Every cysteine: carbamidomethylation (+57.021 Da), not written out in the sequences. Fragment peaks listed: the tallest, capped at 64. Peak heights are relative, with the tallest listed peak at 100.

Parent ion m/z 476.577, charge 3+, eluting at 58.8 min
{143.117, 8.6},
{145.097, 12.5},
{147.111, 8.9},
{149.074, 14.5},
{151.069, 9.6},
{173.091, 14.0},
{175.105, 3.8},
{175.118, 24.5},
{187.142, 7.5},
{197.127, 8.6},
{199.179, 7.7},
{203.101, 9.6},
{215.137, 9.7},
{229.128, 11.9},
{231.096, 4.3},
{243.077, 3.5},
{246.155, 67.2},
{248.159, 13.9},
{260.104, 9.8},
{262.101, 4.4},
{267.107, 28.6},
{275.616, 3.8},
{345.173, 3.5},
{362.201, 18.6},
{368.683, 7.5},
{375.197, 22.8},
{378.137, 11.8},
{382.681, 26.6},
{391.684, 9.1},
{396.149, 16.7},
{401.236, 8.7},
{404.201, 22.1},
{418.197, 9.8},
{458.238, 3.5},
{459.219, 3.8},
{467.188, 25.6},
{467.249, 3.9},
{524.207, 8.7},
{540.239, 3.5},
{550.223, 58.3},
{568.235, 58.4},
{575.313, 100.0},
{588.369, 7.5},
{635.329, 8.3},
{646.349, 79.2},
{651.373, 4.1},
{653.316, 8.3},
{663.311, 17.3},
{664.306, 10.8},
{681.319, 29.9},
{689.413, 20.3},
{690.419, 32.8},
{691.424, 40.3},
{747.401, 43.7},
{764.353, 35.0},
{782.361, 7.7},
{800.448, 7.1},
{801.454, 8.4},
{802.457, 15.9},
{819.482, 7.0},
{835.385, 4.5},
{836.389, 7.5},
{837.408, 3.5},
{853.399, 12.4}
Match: HEEATLTAVTEAR
P(correct): 99%
Other candidates: none found
PTMs: none
Calculated monoisotopic mass: 1426.7052 Da
Explained intensity: 70%
Cleavages seen: 10 of 12
Taxon: Bdellovibrio bacteriovorus
Observed mass: 1426.709 Da
Stretches of unproven order: H1-E2, V9-T10
Fragment assignments:
* 575.313 = y5
* 646.349 = y6
* 246.155 = y2
* 568.235 = b5
* 550.223 = b5-H2O
* 747.401 = y7
* 764.353 = b7-H2O
* 681.319 = b6
* 267.107 = b2
* 382.681 = b7-H2O++
* 467.188 = b4
* 175.118 = y1
* 375.197 = y3
* 663.311 = b6-H2O
* 396.149 = b3
* 173.091 = int. AT
* 145.097 = int. AT-CO
* 853.399 = b8
* 229.128 = y2-NH3
* 378.137 = b3-H2O
* 418.197 = b8-H2O++
* 215.137 = int. TL
* 203.101 = int. TE-CO
* 391.684 = b7++
* 197.127 = int. TL-H2O
* 782.361 = b7
* 187.142 = int. TL-CO
* 835.385 = b8-H2O
* 231.096 = int. TE
* 459.219 = y4-NH3
* 275.616 = b5-H2O++
* 458.238 = y4-H2O
* 540.239 = a5

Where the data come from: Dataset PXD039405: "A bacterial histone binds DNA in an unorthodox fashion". The study tests whether the histone-fold protein Bd0055 is an abundant chromatin component in the predatory bacterium Bdellovibrio bacteriovorus. Label-free proteomics was done on whole cell extracts of attack-phase cells and on sucrose-gradient fractions (soluble top fraction versus nucleoid fraction) to measure protein abundance and nucleoid enrichment. This deposit holds whole cell extract runs and top-fraction runs, each in duplicate. The sample: organism: Bdellovibrio bacteriovorus; material: cells; extract: whole cell extract; method: Q Exactive, HCD, 120 min gradient. The sample was digested using trypsin. Ion dissociation was performed by HCD.